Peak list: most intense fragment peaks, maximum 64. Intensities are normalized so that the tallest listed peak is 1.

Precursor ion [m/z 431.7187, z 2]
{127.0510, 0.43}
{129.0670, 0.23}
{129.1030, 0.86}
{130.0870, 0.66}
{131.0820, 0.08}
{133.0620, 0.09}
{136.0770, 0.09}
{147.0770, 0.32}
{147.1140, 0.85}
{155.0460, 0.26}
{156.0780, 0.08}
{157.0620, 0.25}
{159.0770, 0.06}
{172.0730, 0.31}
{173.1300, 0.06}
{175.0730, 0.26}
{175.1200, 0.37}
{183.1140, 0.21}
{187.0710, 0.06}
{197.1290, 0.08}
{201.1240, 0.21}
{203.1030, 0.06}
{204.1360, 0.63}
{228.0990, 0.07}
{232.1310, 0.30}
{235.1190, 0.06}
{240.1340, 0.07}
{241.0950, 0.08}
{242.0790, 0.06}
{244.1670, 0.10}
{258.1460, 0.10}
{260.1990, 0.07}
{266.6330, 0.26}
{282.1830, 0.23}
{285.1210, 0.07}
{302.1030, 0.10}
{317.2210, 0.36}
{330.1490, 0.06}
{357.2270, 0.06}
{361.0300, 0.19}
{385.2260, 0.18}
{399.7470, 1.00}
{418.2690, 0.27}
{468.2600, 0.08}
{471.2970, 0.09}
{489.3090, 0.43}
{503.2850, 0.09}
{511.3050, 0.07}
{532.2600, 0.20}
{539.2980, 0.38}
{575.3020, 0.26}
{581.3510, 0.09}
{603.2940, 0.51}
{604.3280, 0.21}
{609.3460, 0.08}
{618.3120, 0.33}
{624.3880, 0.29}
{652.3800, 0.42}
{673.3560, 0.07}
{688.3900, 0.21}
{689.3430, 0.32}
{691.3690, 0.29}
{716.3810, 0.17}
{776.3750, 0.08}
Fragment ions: y1-H2O at 129.1030, y1 at 147.1140, y1-NH3 at 130.0870, y2 at 204.1360, y5 at 489.3090, y3 at 317.2210, b2 at 172.0730, y7 at 691.3690, y4 at 418.2690, b2-NH3 at 155.0460, y4-NH3^2+ at 201.1240, y5-H2O at 471.2970, b3-H2O at 241.0950, y7-H2O at 673.3560, b3-NH3 at 242.0790
Leading candidate: GNSDATLGK
Estimated confidence: confident, 99%
Runners-up: none in contention
Chemical formula: C34H59N11O15
Calculated monoisotopic mass: 861.4192 Da
Error: +4.2 ppm
Protein: Fructose-bisphosphate aldolase 5, cytosolic (FBA5, O65581)
Position in protein: 328-336
Taxon: Arabidopsis thaliana
Neutral mass: 861.423 Da
Stretches of unproven order: G1-N2, S3-D4

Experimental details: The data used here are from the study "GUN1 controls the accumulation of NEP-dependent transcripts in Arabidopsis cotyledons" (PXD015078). In terms of species, the sample is from Arabidopsis thaliana. The sample: strain: Col-0; genotype: wild type; material: seedlings (cotyledons); treatment: none (no lincomycin); time: 6 days after sowing; extract: soluble protein fraction. The proteins were cleaved with trypsin. Measured on Q Exactive.